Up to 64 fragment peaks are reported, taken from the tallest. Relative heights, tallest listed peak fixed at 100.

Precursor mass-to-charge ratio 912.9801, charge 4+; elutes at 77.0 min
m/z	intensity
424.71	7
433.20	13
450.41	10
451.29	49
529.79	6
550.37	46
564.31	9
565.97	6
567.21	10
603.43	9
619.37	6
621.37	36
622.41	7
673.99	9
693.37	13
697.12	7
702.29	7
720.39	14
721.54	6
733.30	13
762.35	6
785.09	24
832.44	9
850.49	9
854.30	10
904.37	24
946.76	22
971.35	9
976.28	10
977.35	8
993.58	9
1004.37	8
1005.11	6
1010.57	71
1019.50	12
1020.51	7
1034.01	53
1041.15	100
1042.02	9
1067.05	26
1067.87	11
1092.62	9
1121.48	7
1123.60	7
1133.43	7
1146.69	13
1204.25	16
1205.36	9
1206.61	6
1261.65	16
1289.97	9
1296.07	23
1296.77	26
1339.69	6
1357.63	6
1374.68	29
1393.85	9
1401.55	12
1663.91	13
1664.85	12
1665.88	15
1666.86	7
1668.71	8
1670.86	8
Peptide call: [+304.2071]-GLGHGAFGEVYEGQVSGMPNDPSPLQVAVK[+304.2071]
Chance of being right: 0.90
Mods: a TMTpro tag on the N-terminus and a TMTpro tag on K30
Formula: C150[13C]14H256N38[15N]4O49S
Calculated monoisotopic mass: 3647.8903 Da
Error: +0.3 ppm
Share of listed intensity explained: 53%
Bonds covered: 14 of 29
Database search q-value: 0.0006
Protein's organism: Homo sapiens
Measured neutral mass: 3647.891 Da
Residues whose order the peaks leave open: G1-E9, V10-Y11, E12-Q14, V15-S16, P19-N20, P22-S23, P24-L25
Annotated peaks:
424.71	7	y5 2+
433.20	13	y1-H2O
450.41	10	?
451.29	49	y1
529.79	6	y7 2+
550.37	46	y2
564.31	9	?
565.97	6	b9 2+
567.21	10	?
603.43	9	y3-H2O
619.37	6	?
621.37	36	y3
622.41	7	y3 isotope
673.99	9	?
693.37	13	?
697.12	7	b11 2+
702.29	7	?
720.39	14	y4
721.54	6	y4 isotope
733.30	13	?
762.35	6	?
785.09	24	y12 2+
832.44	9	?
850.49	9	y13 2+
854.30	10	b14 2+
904.37	24	?
946.76	22	b16 2+
971.35	9	?
976.28	10	?
977.35	8	?
993.58	9	?
1004.37	8	?
1005.11	6	?
1010.57	71	?
1019.50	12	?
1020.51	7	?
1034.01	53	y27-H2O 3+ or b28 3+
1041.15	100	b18 2+
1042.02	9	?
1067.05	26	?
1067.87	11	?
1092.62	9	?
1121.48	7	?
1123.60	7	?
1133.43	7	?
1146.69	13	b20 2+
1204.25	16	b21 2+
1205.36	9	?
1206.61	6	?
1261.65	16	?
1289.97	9	?
1296.07	23	b23 2+
1296.77	26	?
1339.69	6	y10-H2O
1357.63	6	y10
1374.68	29	b11-H2O
1393.85	9	?
1401.55	12	b25 2+
1663.91	13	?
1664.85	12	?
1665.88	15	?
1666.86	7	?
1668.71	8	?
1670.86	8	?

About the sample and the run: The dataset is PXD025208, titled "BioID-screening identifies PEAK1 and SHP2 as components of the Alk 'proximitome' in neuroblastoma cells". The sample was prepared from Homo sapiens. Conditions of this sample: strain: neuroblastoma cell line expressing inducible ALK-BirA*; material: cells; extract: streptavidin pull-down of biotinylated proteins. The digestion used trypsin. Spectra from Orbitrap Fusion Lumos, fragmentation method CID. Low-resolution MS/MS; allow 0.5 m/z on fragment masses.